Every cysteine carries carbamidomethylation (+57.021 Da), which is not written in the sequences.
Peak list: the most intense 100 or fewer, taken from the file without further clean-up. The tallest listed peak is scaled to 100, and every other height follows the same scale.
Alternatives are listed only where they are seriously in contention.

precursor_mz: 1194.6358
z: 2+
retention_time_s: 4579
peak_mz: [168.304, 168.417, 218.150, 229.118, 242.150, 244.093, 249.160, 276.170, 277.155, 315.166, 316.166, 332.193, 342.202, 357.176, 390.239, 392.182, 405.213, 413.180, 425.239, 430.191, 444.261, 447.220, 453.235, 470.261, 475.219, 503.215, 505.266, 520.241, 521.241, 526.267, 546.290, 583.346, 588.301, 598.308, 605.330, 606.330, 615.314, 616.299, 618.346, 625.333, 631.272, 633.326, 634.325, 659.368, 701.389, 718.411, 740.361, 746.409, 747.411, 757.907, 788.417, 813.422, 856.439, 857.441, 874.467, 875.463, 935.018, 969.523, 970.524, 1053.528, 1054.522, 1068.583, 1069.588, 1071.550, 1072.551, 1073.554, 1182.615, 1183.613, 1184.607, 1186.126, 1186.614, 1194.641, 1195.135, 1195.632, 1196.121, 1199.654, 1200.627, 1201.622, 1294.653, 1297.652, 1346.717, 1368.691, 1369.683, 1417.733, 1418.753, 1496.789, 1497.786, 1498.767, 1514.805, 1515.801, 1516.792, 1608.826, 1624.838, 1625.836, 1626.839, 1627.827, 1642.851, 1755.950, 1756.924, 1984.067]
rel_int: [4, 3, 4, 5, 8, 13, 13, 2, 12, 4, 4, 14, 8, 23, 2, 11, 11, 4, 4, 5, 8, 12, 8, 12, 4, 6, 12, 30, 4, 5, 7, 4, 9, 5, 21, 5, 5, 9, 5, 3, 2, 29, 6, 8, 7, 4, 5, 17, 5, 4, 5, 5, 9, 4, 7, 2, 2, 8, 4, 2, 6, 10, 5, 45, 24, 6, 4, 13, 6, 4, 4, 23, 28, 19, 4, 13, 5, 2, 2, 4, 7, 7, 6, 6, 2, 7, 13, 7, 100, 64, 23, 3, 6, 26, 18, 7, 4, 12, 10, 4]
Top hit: YLQDLLQPAFKPWELVDNAK [99%]
Modifications: none; Matched intensity: 81%; Bond coverage: 16 of 19; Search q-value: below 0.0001; From protein: AT02348p (UQCR-C2, Q9VV75); Protein positions: 130-149; Organism: Drosophila melanogaster; Precursor neutral mass: 2387.257 Da; Order taken from the database: Y1-L2, P12-W13, A19-K20
Explained peaks:
* 218.150 = y2+
* 229.118 = int DL
* 242.150 = int LQ
* 244.093 = int QD
* 249.160 = a2+
* 276.170 = int FK
* 277.155 = b2+
* 315.166 = y3-NH3+
* 316.166 = int PAF
* 332.193 = y3+
* 342.202 = int DLL
* 357.176 = int LQD
* 405.213 = b3+
* 413.180 = int PWE
* 430.191 = y4-NH3+
* 444.261 = int PAFK
* 447.220 = y4+
* 470.261 = int LQDL
* 503.215 = b4-NH3+
* 520.241 = b4+
* 521.241 = b4+ 13C
* 526.267 = int PWEL
* 546.290 = y5+
* 605.330 = a5+
* 606.330 = a5+ 13C
* 615.314 = b5-H2O+
* 616.299 = b5-NH3+
* 625.333 = int PWELV
* 633.326 = b5+
* 634.325 = b5+ 13C
* 659.368 = y6+
* 718.411 = a6+
* 740.361 = int PWELVD
* 746.409 = b6+
* 747.411 = b6+ 13C
* 757.907 = y13++
* 788.417 = y7+
* 813.422 = y14-NH3++
* 856.439 = b14-H2O++
* 874.467 = b7+
* 875.463 = b7+ 13C
* 935.018 = y16++
* 1053.528 = y9-H2O+
* 1054.522 = y9-NH3+
* 1071.550 = y9+
* 1072.551 = y9+ 13C
* 1073.554 = y9+ 13C2
* 1182.615 = y10-NH3+
* 1186.126 = precursor-NH3++
* 1194.641 = precursor++
* 1195.135 = precursor++ 13C
* 1195.632 = precursor++ 13C2
* 1199.654 = y10+
* 1346.717 = y11+
* 1417.733 = y12+
* 1496.789 = y13-H2O+
* 1497.786 = y13-NH3+
* 1514.805 = y13+
* 1515.801 = y13+ 13C
* 1516.792 = y13+ 13C2
* 1624.838 = y14-H2O+
* 1625.836 = y14-NH3+
* 1626.839 = y14-NH3+ 13C
* 1642.851 = y14+
* 1755.950 = y15+
* 1984.067 = y17+

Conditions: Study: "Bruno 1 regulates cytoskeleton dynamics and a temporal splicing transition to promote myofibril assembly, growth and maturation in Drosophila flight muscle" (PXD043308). The origin of the sample is Drosophila melanogaster. Dissected flight muscle (30 flies per sample) processed with iST kit (trypsin); peptides separated on 25 cm C18 nanoLC column, 100 min gradient; Q Exactive HF, data-dependent top-10 acquisition, label-free. Conditions of this sample: material: flight muscle. Digested with trypsin. Setup: Q Exactive HF, HCD.